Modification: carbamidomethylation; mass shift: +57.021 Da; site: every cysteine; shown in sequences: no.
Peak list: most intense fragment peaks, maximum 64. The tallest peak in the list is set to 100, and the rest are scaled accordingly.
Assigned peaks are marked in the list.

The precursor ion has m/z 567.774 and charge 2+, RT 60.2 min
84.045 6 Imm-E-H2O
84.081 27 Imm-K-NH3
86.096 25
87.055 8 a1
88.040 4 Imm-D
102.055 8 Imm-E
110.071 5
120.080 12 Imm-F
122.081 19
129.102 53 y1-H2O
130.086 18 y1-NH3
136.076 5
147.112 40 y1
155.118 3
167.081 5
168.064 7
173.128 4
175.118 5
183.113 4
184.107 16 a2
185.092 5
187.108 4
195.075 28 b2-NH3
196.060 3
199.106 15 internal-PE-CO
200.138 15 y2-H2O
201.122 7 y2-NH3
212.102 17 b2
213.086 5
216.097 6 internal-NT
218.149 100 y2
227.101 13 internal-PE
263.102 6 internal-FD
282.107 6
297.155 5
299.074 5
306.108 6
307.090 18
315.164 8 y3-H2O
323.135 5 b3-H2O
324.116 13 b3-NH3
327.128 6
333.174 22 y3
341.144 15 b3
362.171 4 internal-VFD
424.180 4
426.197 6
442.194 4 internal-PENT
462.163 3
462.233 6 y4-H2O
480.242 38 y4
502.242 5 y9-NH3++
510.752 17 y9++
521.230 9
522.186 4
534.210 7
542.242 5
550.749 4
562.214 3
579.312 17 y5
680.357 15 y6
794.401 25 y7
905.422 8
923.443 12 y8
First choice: NPENTVFDAK
Certainty: confident
Alternatives: nothing close
Chemical formula: C49H75N13O18
Monoisotopic mass: 1133.5353 Da
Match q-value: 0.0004
Residues the ladder does not order: none

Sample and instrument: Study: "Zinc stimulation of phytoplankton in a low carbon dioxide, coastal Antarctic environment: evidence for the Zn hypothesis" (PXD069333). Sample details: organism: marine phytoplankton community (marine metagenome); material: seawater particulate biomass on GFF filter; setting: coastal Antarctic surface ocean, shipboard incubation; treatment: iron. Proteins were proteolysed with trypsin. Instrument: Orbitrap Fusion.